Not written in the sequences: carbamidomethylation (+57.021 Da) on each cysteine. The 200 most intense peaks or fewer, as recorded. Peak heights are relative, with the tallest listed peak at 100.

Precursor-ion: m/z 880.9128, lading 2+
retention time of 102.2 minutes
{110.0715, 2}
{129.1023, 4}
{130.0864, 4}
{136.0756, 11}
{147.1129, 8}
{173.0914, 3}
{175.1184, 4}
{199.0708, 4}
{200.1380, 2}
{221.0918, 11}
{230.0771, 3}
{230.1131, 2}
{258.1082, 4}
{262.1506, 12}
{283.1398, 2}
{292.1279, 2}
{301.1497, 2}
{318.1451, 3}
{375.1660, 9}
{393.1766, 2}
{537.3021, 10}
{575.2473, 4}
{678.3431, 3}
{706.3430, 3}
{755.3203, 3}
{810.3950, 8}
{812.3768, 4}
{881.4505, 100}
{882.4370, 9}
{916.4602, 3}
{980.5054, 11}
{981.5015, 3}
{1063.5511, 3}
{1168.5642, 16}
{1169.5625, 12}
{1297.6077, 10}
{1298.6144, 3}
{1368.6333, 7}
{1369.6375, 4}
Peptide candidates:
  YGATAEGMVASADYNIK (firm)
Modified residues: none; Formula: C76H117N19O27S; Calculated monoisotopic mass: 1759.8087 Da; Explained intensity: 50%; Bond coverage: 9 of 16; Measured neutral mass: 1759.811 Da; Order not fixed by the main ion series: Y1-G2, G7-M8, V9-A10, S11-D13, Y14-I16
Peak labels: 129.10 y1-H2O; 130.09 y1-NH3; 136.08 Imm-Y; 147.11 y1; 173.09 int. AT; 221.09 b2; 230.11 int. GAT; 258.11 int. AEG; 292.13 b3; 301.15 int. GATA; 375.17 b4-H2O; 393.18 b4; 537.30 y4; 575.25 b6-H2O; 706.34 y6-NH3; 810.40 y7; 980.51 y9; 981.50 y9 M+1; 1168.56 y11; 1169.56 y11 M+1; 1297.61 y12; 1298.61 y12 M+1; 1368.63 y13; 1369.64 y13 M+1

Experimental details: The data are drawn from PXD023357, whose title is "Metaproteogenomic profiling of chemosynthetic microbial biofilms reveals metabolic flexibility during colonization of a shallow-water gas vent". Sample conditions: organism: microbial mat metagenome (Epsilon- and Gammaproteobacteria); material: filamentous microbial biofilm; setting: shallow-water marine gas vent, about 3 m depth; extract: total protein, Laemmli buffer and urea, in-gel trypsin digest; method: label-free nanoLC-MS/MS, C18, Q Exactive HF, data-dependent acquisition. Protein digestion was performed with trypsin.